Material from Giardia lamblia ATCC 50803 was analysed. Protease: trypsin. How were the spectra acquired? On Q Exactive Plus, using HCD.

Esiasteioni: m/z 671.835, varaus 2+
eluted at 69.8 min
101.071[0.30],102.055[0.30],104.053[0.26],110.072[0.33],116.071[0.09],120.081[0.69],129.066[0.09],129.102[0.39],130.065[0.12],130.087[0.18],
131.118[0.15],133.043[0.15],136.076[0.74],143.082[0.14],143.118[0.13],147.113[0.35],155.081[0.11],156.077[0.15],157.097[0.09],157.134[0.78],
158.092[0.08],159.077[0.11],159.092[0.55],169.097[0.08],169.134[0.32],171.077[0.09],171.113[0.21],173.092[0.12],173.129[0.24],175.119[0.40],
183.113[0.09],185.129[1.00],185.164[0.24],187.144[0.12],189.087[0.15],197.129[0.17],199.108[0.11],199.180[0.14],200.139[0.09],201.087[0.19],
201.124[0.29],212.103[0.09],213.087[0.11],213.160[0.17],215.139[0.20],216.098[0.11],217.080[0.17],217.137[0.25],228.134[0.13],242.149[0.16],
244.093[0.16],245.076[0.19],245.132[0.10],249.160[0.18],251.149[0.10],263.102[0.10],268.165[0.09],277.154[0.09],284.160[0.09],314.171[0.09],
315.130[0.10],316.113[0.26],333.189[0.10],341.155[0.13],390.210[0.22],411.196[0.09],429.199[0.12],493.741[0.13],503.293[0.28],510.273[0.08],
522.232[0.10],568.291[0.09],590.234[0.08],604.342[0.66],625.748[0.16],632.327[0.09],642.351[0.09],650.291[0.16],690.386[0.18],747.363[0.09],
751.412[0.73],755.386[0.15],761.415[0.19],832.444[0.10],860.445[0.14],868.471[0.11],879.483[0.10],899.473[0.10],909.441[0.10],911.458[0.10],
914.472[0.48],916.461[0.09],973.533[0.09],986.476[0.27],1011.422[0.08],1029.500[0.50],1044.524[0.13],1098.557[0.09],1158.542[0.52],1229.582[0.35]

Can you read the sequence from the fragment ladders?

For precursor m/z 671.835 and charge 2+: neutral mass 1341.655 Da.

y-ion series, C-terminus onward, starting at 19.018 (water plus a proton):
y1 175.119: +156.101 = R
y3 390.210: +215.091 = maybe N + T, or Q + S; order not shown
y4 503.293: +113.083 = L/I
y5 604.342: +101.049 = T
y6 751.412: +147.070 = F
y7 914.472: +163.060 = Y
y8 1029.500: +115.028 = D
y9 1158.542: +129.042 = E
y10 1229.582: +71.040 = A
Subtracting the last y ion from MH+: 113.08 = L/I

The b series goes from the N-terminus, and its starting value is a proton (1.007):
b2 185.129: +184.122 = maybe A + L/I; order not shown
b3 314.171: +129.042 = E
b4 429.199: +115.028 = D

That gives LAEDYFTL[215.091]R; these steps do not settle the rest. L stands for leucine or isoleucine, which have the same mass.

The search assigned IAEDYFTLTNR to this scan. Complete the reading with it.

215.091: TN, 215.091 by calculation
Calculated mass 1341.656 Da; observed 1341.655 Da.

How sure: 99%
Peak assignments:
- Imm-E, 102.055
- Imm-F, 120.081
- Imm-Y, 136.076
- a2, 157.134
- y1-NH3, 158.092
- y1, 175.119
- b2, 185.129
- b3, 314.171
- internal-AED, 316.113
- y3, 390.210
- b4, 429.199
- y4, 503.293
- y5, 604.342
- y6, 751.412
- y7, 914.472
- y8, 1029.500
- y9, 1158.542
- y10, 1229.582